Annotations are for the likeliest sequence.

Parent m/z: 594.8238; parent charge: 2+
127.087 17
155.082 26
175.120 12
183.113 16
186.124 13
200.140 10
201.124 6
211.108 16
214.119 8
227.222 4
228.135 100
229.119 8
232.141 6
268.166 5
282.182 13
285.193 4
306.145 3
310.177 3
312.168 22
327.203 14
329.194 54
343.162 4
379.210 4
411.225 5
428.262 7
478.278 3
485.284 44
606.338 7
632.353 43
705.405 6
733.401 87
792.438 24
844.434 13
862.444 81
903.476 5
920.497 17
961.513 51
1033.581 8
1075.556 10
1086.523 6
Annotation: 175.120 [y1 +R], 232.141 [y2 +G], 329.194 [y3 +P], 428.262 [y4 +V], 485.284 [y5 +G], 632.353 [y6 +F], 733.401 [y7 +T], 862.444 [y8 +E], 961.513 [y9 +V], 1075.556 [y10 +N], 228.135 [b2 +LN], 327.203 [b3 +V], 312.168 [y3-17], 844.434 [y8-18], 211.108 [b2-17], 310.177 [b3-17], 200.140 [a2], 127.087 [internal PG-28], 155.082 [internal PG], 186.124 [internal NV-28], 201.124 [internal VE-28], 214.119 [internal NV], 229.119 [internal VE], 306.145 [internal TFG], 343.162 [internal NVE]
Proposed peptide: LNVETFGVPGR
Confidence: high
Modifications: none
Precursor error: +2.7 ppm
Protein: Zgc:55673 protein (lsm14b, A8E580)
Precursor neutral mass: 1187.633 Da
Residues the ladder does not order: none

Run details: Source species: Danio rerio. Proteins were proteolysed with trypsin. Ion dissociation was performed by HCD.